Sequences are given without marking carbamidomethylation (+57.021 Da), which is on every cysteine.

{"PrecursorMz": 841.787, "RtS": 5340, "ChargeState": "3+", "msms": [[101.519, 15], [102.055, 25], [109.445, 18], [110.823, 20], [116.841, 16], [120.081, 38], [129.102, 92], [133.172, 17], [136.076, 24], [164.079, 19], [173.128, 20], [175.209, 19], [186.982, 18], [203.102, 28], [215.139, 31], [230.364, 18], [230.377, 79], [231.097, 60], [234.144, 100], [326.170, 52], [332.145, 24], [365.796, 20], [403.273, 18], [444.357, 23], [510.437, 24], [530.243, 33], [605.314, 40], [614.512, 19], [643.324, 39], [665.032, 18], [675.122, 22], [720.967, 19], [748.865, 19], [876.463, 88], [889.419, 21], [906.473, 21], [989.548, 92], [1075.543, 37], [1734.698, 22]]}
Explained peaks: y2 +KS (234.144) | y5 +EEI (605.314) | y8 +GTI (876.463) | y9 +I (989.548) | b2 +TE (231.097) | b3 +T (332.145) | b8-17 (889.419) | a2 (203.102) | internal TL (215.139) | imm E (102.055) | imm F (120.081)
Plausible peptides:
1. TETLNSFISVLETVIGTIEEIKS, probability 90%
Theoretical neutral mass: 2522.3367 Da; Bonds covered: 6 of 22; Protein match: AP-4 complex subunit beta-1 (AP4B1, Q9Y6B7); Location: 717-739; Protein's organism: Homo sapiens

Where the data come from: Organism: Homo sapiens. Conditions of this sample: strain: HEK293T; material: cells, streptavidin pull-down of biotinylated proteins; treatment: biotin; dose: 500 µM biotin; time: 3 h biotin labelling; medium: DMEM with 10% fetal bovine serum. The proteins were cleaved with trypsin. For these measurements the instrument was LTQ Orbitrap Velos and fragmentation was done by HCD.